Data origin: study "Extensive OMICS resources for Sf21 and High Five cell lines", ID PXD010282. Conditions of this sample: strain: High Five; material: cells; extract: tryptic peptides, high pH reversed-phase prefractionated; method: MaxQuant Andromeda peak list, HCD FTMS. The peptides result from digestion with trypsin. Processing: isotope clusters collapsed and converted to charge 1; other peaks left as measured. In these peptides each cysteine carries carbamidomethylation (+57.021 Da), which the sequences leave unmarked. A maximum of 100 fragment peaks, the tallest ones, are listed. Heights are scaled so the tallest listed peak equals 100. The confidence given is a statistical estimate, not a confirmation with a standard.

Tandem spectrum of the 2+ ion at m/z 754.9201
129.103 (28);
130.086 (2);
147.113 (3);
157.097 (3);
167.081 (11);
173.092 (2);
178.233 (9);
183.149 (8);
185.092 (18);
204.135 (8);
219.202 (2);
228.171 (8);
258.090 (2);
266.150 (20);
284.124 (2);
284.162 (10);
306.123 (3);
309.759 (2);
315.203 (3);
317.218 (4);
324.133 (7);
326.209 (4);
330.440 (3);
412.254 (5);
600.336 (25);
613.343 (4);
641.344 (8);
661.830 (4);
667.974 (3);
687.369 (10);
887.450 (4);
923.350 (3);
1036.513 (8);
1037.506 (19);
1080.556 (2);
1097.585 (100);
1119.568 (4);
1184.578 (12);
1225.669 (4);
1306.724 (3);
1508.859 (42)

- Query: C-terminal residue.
  K, lysine.

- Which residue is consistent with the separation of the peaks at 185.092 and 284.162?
  The difference is 99.070, which corresponds to valine (V), residue mass 99.068.

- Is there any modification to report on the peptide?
  Negative.

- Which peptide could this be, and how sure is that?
  PSVKPIAESPGELGK
Confidence: confident
Other possibilities: none close

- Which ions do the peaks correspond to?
  - y1-H2O, 129.103
- y1-NH3, 130.086
- y1, 147.113
- a2, 157.097
- b2-H2O, 167.081
- b2, 185.092
- y2, 204.135
- int. VK, 228.171
- b3-H2O, 266.150
- int. PGE, 284.124
- b3, 284.162
- int. SVK, 315.203
- y3, 317.218
- b4, 412.254
- y6, 600.336
- y12++, 613.343
- y7, 687.369
- y9, 887.450
- y11-NH3, 1080.556
- y11, 1097.585
- y12, 1225.669
- y13-H2O, 1306.724

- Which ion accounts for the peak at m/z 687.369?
  The m/z 687.369 peak is y7, meaning the last 7 residues (SPGELGK), charge 1+.